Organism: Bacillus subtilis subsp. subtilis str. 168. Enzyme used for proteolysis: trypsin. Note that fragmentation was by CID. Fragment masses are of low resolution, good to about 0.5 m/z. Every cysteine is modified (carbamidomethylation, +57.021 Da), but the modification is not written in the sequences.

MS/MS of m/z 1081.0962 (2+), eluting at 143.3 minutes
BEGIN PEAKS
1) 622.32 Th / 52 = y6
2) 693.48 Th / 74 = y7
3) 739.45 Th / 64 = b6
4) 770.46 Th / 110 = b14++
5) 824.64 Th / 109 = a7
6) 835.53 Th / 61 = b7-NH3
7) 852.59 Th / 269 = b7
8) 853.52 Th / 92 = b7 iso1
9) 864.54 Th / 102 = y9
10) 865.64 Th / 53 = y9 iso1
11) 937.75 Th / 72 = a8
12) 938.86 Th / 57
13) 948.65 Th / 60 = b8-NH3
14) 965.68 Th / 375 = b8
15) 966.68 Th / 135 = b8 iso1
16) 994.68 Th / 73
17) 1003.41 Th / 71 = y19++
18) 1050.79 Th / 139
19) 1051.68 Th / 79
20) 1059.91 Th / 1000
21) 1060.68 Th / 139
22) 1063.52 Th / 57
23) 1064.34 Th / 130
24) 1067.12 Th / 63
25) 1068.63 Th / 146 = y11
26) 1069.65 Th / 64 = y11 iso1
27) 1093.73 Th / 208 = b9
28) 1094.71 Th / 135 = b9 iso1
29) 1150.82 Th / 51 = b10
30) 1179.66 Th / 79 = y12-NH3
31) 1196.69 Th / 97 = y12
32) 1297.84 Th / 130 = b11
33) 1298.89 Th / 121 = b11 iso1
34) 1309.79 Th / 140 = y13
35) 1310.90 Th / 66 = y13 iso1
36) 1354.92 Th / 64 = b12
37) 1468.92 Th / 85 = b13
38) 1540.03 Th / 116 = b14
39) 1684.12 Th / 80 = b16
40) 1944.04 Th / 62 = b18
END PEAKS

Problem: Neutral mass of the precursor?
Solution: Taking the proton mass 1.00728 off the m/z and then multiplying by 2 gives 2160.178 Da.

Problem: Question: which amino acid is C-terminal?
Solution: Lysine [K].

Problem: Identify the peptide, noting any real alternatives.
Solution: {"[Carbamyl]-LQNARIIIQGFGNAGSFLAK": "85%"}

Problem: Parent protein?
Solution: Catabolic NAD-specific glutamate dehydrogenase RocG (rocG, P39633), residues 219 to 238.

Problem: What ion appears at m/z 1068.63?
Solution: That's y11 at m/z 1068.63, in other words the last 11 residues (GFGNAGSFLAK), charge 1+.

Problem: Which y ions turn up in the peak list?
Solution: y6, y7, y9, y11, y12, y13 and y19.

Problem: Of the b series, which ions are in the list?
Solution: b6, b7, b8, b9, b10, b11, b12, b13, b14, b16 and b18.